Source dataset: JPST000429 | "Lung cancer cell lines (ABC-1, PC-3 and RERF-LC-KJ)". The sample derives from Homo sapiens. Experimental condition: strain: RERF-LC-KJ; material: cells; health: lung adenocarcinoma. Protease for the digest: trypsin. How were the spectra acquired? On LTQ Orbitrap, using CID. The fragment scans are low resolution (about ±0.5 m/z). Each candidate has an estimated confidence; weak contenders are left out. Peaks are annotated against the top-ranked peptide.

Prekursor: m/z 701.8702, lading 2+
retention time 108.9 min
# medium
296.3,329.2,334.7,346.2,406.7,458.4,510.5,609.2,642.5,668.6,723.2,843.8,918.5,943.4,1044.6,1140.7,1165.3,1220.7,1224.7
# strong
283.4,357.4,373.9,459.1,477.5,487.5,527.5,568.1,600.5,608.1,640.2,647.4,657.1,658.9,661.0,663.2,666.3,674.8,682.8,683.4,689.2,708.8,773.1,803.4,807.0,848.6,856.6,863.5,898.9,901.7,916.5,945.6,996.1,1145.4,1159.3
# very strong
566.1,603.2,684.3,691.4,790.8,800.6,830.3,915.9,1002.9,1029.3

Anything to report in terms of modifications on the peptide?
Yes, list oxidation on M10.

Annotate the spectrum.
458.4 b4
603.2 y5
773.1 y7
830.3 y8
945.6 y9
1145.4 y11
1159.3 b11

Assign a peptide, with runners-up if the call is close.
EKLSDGIGVM(+15.99)LPQ
Est. probability: 95%
Could also be: none close